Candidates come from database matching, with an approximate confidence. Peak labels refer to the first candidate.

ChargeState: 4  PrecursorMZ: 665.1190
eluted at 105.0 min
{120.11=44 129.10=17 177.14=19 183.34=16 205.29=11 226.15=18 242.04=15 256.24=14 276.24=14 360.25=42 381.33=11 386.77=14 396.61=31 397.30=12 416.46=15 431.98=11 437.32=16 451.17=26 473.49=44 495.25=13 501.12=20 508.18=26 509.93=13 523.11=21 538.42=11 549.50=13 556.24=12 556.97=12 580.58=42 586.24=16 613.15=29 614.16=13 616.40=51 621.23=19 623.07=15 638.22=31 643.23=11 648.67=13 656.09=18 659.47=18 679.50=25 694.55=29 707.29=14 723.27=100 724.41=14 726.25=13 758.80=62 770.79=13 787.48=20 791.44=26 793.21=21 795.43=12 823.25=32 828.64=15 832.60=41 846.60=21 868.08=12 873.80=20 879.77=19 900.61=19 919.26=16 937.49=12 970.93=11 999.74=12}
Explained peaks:
y7	832.60
y8(2+)	473.49
y9(2+)	523.11
y10(2+)	580.58
y11(2+)	638.22
y12(2+)	694.55
y13(2+)	723.27
y14(2+)	758.80
y15(2+)	823.25
y16(2+)	879.77
b7	787.48
b8	900.61
Candidates:
1. SLEQTVELLEAGIDDVLPKPVHVR, confident, 99%
Error: +1.2 ppm | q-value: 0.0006 | Order taken from the database: S1-E7, P18-R24

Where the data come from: The sample is from Methylorubrum extorquens PA1. Conditions of this sample: strain: PA1; material: bacterial cells. The peptides result from digestion with trypsin. The mass spectrometer used was Orbitrap Fusion, with HCD as the fragmentation method. Fragments were measured at unit resolution, so match them within 0.5 m/z.